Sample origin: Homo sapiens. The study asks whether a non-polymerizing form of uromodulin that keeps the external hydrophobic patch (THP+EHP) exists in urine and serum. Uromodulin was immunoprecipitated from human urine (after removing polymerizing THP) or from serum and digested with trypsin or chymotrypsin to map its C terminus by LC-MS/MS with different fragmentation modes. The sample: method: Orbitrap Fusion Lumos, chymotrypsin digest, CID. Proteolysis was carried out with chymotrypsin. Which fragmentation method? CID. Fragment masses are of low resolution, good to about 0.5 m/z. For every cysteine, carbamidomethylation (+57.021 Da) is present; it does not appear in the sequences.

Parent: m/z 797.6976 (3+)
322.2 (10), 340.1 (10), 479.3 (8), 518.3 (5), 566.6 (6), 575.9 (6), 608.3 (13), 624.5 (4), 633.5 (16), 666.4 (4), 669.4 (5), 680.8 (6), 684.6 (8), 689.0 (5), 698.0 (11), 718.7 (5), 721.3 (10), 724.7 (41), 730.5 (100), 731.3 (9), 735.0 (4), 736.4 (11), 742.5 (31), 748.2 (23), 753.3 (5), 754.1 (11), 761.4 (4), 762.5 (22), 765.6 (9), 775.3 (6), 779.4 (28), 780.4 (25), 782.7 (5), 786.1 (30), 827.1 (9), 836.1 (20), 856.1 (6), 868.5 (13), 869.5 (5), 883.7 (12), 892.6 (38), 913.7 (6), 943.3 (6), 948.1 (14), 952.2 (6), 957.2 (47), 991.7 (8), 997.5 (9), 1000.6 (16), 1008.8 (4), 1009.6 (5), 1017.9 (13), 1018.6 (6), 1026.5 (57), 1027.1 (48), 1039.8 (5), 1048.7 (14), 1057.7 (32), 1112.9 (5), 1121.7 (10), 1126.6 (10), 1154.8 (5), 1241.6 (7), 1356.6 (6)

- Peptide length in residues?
  Length: 20 residues.

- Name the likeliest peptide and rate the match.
  SDHPEKVNKDDEEFIESNKM
Chance of being right: 99%

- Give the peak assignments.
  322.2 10 b3-H2O
340.1 10 b3
479.3 8 y4
518.3 5 b9++
566.6 6 none
575.9 6 b10++
608.3 13 y5
624.5 4 b11-H2O++
633.5 16 b11++
666.4 4 a6
669.4 5 none
680.8 6 none
684.6 8 none
689.0 5 b12-H2O++
698.0 11 b12++
718.7 5 none
721.3 10 y6
724.7 41 none
730.5 100 y18+++
731.3 9 none
735.0 4 none
736.4 11 none
742.5 31 none
748.2 23 b19+++
753.3 5 b13-H2O++
754.1 11 none
761.4 4 none
762.5 22 b13++
765.6 9 none
775.3 6 b7-H2O
779.4 28 none
780.4 25 none
782.7 5 none
786.1 30 none
827.1 9 b14-H2O++
836.1 20 b14++
856.1 6 none
868.5 13 y7
869.5 5 y7 isotope
883.7 12 b15-H2O++
892.6 38 b15++
913.7 6 y15++
943.3 6 none
948.1 14 b16-H2O++
952.2 6 none
957.2 47 b16++
991.7 8 b17-H2O++
997.5 9 y8
1000.6 16 b17++
1008.8 4 none
1009.6 5 none
1017.9 13 none
1018.6 6 b9-NH3
1026.5 57 y17++
1027.1 48 none
1039.8 5 none
1048.7 14 b18-H2O++
1057.7 32 b18++
1112.9 5 none
1121.7 10 b19++
1126.6 10 y9
1154.8 5 none
1241.6 7 y10
1356.6 6 y11

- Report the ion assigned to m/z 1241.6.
  The peak at m/z 1241.6 is y10: the last 10 residues (DEEFIESNKM), charge 1+.

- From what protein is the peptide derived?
  Ceruloplasmin (CP, P00450), residues 939 to 958.

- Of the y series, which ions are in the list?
  y4, y5, y6, y7, y8, y9, y10, y11, y15, y17 and y18.